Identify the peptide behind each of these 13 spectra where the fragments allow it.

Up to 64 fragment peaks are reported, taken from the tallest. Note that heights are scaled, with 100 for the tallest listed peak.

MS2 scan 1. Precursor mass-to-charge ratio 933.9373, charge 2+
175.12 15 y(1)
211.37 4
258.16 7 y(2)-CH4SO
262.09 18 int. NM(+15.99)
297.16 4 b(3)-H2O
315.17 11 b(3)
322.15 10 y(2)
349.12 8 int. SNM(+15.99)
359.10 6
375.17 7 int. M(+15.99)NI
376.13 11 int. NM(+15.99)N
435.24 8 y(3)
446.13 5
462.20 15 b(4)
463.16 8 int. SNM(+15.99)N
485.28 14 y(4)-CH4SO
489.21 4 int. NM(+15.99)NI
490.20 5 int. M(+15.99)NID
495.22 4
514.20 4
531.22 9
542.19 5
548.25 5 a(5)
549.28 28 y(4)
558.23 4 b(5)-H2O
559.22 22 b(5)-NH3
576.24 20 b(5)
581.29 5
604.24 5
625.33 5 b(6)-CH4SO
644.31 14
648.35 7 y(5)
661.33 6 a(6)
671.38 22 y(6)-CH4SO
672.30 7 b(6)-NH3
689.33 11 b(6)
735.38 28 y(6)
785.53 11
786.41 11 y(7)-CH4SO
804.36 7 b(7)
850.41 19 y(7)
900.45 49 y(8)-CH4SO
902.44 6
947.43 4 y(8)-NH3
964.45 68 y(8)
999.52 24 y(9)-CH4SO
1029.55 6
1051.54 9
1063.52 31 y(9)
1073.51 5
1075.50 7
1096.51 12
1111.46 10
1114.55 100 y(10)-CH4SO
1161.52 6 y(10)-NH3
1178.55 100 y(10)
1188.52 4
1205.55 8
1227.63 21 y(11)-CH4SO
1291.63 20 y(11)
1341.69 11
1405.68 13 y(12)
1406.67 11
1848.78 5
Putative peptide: ISNM(+15.99)NIDVNDSVNLM(+15.99)R
ID confidence: very high, 99%
Source protein: Copper resistance protein CopD (NCAV_1763, A0A2K5ATF1); Observed mass: 1865.860 Da; Order taken from the database: I1-N3

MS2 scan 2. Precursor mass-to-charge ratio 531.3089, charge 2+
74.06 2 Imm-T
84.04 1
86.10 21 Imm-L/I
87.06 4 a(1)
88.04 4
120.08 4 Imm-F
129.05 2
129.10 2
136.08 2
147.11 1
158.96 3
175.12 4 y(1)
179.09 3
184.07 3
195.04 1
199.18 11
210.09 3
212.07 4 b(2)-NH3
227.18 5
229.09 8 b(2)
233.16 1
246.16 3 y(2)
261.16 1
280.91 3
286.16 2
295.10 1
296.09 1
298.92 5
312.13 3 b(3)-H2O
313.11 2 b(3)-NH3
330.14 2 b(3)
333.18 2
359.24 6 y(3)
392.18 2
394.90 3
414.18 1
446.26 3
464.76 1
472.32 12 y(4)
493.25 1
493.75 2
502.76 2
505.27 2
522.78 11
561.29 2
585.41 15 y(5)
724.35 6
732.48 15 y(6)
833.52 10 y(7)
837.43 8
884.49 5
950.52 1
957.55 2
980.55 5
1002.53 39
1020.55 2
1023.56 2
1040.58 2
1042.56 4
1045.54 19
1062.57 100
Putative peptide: NNTFLLIAR
ID confidence: very high, 99%
Source protein: ATP-binding protein (NCAV_1017, A0A2K5ARH3); Observed mass: 1060.603 Da; Order taken from the database: none

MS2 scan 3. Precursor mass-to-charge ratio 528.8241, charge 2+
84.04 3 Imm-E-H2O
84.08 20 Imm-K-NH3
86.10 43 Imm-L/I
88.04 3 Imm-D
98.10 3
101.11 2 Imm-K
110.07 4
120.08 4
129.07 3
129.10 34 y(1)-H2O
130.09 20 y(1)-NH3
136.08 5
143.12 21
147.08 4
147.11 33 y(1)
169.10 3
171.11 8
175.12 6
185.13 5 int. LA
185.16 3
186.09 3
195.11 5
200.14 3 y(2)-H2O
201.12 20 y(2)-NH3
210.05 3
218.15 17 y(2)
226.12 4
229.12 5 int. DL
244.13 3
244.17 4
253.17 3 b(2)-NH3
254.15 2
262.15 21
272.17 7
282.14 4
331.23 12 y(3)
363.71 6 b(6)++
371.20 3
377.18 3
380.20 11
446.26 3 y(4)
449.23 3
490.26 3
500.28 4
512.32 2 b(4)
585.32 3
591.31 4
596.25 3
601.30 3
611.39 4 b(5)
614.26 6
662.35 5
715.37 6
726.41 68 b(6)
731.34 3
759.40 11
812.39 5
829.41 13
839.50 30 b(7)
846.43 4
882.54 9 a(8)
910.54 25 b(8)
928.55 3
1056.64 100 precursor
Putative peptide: IREIVDLAK
ID confidence: very high, 99%
Source protein: Putative High-affinity zinc uptake system binding-protein ZnuA (NCAV_0723, A0A2K5AQL5); Observed mass: 1055.634 Da; Order taken from the database: I1-I4

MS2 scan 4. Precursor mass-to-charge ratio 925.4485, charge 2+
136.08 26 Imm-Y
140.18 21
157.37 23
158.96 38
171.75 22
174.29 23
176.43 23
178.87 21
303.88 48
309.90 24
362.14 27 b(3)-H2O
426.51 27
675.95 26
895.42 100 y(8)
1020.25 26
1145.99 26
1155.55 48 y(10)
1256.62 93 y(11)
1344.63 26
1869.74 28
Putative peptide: ESYTITFLAAQDTDFK
ID confidence: low, 60%
Observed mass: 1848.882 Da

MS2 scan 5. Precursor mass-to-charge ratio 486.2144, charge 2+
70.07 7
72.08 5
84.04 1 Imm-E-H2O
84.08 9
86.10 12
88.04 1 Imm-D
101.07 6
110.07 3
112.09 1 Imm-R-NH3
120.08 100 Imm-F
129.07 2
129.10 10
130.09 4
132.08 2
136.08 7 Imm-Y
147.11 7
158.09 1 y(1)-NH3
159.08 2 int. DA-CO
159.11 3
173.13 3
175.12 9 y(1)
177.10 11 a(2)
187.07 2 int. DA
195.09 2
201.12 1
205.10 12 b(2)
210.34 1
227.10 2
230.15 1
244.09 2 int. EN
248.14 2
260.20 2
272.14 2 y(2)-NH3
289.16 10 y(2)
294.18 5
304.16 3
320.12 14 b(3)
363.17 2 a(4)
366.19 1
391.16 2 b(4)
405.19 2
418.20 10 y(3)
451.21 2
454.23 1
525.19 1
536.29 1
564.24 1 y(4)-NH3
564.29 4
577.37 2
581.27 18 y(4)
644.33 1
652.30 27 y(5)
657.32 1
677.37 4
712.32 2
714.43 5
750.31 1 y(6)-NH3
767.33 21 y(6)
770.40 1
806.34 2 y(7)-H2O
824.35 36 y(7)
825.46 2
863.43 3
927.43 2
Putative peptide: FGDAYENR
ID confidence: very high, 99%
Source protein: Exosortase/archaeosortase family protein (NCAV_0569, A0A2K5AQ47); Observed mass: 970.414 Da; Order taken from the database: none

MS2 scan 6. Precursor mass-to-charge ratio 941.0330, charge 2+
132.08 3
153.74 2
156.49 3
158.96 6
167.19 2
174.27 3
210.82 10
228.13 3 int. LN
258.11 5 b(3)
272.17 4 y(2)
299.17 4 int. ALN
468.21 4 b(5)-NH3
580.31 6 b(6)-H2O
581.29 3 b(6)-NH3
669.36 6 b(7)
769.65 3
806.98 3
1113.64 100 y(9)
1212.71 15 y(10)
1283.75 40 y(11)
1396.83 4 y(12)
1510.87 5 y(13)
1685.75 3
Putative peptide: EGALNIAVPLEFNLKPR
ID confidence: high, 90%
Source protein: Putative Copper resistance D domain protein (NCAV_1576, A0A2K5ASY5); Observed mass: 1880.051 Da; Order taken from the database: E1-A3, P9-K15, P16-R17

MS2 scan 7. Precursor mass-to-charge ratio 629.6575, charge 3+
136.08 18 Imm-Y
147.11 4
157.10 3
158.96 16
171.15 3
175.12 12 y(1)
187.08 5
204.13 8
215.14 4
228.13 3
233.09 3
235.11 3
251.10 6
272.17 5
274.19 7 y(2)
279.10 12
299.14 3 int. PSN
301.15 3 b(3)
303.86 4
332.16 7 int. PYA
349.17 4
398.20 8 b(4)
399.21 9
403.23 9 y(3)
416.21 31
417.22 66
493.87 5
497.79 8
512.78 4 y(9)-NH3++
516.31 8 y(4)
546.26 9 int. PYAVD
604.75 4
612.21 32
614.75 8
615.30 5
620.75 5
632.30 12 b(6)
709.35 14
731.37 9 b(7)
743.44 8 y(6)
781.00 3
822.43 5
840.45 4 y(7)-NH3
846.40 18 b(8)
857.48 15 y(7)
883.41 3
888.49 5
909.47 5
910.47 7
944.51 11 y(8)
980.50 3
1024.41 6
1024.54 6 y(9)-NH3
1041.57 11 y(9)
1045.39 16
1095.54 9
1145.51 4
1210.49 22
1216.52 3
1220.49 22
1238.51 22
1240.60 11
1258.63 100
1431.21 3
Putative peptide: DGKPYAVDPSNLNIEVR
ID confidence: very high, 99%
Source protein: Uncharacterized protein (NCAV_1579, A0A2K5AT13); Observed mass: 1885.951 Da; Order taken from the database: D1-K3, Y5-A6, L12-N13

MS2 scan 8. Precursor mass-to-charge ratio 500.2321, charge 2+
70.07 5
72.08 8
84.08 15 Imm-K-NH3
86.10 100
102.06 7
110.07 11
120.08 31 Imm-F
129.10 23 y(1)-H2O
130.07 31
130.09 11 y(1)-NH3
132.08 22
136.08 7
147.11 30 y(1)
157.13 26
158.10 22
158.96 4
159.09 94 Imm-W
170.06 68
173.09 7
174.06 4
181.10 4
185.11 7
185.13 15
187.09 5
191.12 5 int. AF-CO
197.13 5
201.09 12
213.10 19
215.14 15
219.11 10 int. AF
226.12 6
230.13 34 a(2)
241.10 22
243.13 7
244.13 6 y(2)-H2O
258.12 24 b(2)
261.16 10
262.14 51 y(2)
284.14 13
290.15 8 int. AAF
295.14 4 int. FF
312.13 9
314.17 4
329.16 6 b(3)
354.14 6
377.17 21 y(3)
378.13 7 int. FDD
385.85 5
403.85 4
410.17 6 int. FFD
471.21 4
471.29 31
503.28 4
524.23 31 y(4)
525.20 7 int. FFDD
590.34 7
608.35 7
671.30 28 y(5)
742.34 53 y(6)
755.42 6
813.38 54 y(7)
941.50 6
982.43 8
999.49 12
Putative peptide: WAAFFDDK
ID confidence: very high, 99%
Source protein: Phosphate transport system permease protein (NCAV_1708, A0A2K5ATB5); Observed mass: 998.450 Da; Order taken from the database: none

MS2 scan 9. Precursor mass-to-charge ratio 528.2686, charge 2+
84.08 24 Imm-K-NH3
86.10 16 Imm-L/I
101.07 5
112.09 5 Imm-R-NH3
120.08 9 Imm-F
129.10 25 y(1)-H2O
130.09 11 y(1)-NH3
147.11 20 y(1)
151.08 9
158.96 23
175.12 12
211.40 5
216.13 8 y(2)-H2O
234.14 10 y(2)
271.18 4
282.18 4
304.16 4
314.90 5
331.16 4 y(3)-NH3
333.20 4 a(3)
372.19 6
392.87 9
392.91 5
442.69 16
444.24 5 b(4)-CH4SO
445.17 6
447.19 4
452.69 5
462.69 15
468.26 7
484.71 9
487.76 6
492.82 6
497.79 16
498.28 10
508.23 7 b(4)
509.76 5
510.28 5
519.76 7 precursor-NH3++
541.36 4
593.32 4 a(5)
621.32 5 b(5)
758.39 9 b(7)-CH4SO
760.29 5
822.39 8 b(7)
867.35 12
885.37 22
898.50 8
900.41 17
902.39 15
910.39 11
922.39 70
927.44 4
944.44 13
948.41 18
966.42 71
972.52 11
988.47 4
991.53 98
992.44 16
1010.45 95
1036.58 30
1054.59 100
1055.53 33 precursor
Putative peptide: RGFM(+15.99)ISNSK
ID confidence: high, 90%
Source protein: Uncharacterized protein (NCAV_0958, A0A2K5AR77); Observed mass: 1054.523 Da; Order taken from the database: R1-M4, S6-N7

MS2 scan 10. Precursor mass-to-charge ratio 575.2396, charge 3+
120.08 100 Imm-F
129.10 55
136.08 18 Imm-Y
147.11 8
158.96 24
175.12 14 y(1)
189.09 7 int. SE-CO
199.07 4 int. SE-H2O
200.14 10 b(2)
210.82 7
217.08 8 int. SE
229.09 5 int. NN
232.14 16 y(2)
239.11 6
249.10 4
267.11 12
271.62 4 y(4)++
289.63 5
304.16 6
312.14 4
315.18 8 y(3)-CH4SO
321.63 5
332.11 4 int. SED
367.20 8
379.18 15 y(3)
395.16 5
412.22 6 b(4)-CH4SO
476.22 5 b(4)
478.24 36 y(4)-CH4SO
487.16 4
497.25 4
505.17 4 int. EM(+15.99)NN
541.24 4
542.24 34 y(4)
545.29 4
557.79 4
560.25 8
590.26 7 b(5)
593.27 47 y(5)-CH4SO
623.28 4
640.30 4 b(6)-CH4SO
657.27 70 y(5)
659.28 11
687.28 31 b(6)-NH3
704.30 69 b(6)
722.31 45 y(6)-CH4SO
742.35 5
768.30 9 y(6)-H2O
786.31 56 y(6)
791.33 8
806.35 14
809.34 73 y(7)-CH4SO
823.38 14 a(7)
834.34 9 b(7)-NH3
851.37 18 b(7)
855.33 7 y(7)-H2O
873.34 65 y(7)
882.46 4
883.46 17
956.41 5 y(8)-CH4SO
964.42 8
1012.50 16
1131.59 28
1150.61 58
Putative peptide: AKEM(+15.99)NNFSEDYM(+15.99)GR
ID confidence: very high, 99%
Source protein: Putative electron-transfer flavoprotein /FAD-dependent / fixCX-like protein (fixC, A0A2K5AT32); Observed mass: 1722.697 Da; Order taken from the database: A1-K2, E3-M4

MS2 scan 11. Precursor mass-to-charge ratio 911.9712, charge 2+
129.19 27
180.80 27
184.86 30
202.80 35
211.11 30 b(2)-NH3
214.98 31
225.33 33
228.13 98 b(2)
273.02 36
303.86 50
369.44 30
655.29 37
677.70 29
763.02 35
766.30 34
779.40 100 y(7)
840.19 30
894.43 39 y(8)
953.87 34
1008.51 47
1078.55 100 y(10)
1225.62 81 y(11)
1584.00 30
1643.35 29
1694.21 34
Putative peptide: LNIEQFAIDGVEVYGR
ID confidence: high, 90%
Source protein: Uncharacterized protein (NCAV_0096, A0A2K5ANS5); Observed mass: 1821.928 Da; Order taken from the database: L1-N2, I3-Q5, A7-I8, G10-R16

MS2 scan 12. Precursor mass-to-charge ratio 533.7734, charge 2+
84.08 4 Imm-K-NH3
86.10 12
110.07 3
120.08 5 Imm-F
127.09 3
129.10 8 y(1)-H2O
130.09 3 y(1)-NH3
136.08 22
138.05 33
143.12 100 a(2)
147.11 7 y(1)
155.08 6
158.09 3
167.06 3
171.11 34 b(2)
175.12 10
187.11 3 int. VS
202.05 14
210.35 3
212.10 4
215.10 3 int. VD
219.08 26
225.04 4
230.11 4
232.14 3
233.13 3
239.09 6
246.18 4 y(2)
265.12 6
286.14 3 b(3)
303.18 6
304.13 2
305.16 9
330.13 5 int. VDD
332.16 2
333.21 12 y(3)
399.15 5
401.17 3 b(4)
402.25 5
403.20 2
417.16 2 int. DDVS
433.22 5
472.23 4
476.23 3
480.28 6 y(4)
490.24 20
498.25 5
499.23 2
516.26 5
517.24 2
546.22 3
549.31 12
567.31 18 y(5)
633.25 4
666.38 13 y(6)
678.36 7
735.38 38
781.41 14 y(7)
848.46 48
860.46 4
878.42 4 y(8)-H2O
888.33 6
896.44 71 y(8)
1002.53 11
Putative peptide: AVDDVSFSVK
ID confidence: very high, 99%
Source protein: Oligopeptide transport ATP-binding protein AppF (appF, A0A2K5AS19); Observed mass: 1065.532 Da; Order taken from the database: A1-V2

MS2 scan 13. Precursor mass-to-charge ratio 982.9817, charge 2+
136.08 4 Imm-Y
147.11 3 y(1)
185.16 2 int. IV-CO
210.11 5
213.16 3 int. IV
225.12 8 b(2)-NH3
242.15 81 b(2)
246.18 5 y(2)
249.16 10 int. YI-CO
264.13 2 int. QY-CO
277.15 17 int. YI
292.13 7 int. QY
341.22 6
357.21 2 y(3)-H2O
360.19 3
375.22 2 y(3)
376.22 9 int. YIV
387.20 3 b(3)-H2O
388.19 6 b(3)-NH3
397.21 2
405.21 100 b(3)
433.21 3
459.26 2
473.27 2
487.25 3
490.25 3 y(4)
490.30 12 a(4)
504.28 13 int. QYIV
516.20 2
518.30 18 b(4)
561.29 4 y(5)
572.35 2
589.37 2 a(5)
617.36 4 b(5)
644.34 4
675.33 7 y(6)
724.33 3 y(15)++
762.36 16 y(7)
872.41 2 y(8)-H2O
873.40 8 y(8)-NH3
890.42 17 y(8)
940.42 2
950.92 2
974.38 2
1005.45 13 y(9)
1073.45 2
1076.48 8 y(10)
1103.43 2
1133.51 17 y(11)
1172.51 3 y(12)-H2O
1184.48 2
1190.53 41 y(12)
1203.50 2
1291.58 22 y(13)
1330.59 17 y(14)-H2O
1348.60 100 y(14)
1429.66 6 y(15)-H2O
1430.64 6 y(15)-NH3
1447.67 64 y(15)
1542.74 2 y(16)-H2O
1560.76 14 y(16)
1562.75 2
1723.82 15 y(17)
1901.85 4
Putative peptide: IQYIVGTGGADQSNADEVK
ID confidence: very high, 99%
Source protein: Calcineurin-like phosphoesterase domain-containing protein (NCAV_1594, A0A2K5ASY1); Observed mass: 1963.949 Da; Order taken from the database: I1-Q2

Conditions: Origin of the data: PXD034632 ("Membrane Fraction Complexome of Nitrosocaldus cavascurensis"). Sampled organism(s): Candidatus Nitrosocaldus cavascurensis. The proteins underwent trypsin digestion. Acquisition was done on Q Exactive HF. Fragment peaks have been charge-reduced to 1+ wherever their charge could be determined.